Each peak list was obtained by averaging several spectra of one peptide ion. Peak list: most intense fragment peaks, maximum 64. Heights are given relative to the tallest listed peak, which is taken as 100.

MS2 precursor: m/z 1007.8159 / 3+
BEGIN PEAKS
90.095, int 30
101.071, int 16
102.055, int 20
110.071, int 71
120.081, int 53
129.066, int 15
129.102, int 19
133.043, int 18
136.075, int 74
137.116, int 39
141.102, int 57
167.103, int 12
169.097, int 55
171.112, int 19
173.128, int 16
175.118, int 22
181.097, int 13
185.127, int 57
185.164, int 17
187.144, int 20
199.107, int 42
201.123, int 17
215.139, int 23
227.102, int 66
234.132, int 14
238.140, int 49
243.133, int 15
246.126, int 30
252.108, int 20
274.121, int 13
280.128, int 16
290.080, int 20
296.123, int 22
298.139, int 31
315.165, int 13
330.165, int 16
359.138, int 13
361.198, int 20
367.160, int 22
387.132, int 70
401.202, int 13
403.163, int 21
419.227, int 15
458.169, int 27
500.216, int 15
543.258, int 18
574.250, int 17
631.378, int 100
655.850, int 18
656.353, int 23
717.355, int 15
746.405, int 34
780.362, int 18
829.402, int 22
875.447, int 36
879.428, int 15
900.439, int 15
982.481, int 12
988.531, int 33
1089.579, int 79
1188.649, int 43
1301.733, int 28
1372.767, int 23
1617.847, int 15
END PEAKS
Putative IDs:
1. APEC[Carboxymethyl]IEFANK[Carboxymethyl]HNMALVTIEDLVAYR[Carboxymethyl] | uncertain, 55%
2. IDVNSPTWGGLPRWNTDGSSNSYDRAR | outside chance, 10%
3. another sequence or form | outside chance, 35%
The evidence is split between these peptides.
Fragment annotation for the leading candidate: [(169.097, "b2"), (298.139, "b3"), (280.128, "b3-H2O"), (141.102, "a2"), (102.055, "imm E"), (110.071, "imm H"), (120.081, "imm F"), (136.075, "imm Y")]

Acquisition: Sample species: Escherichia coli. Method used for fragmentation: HCD.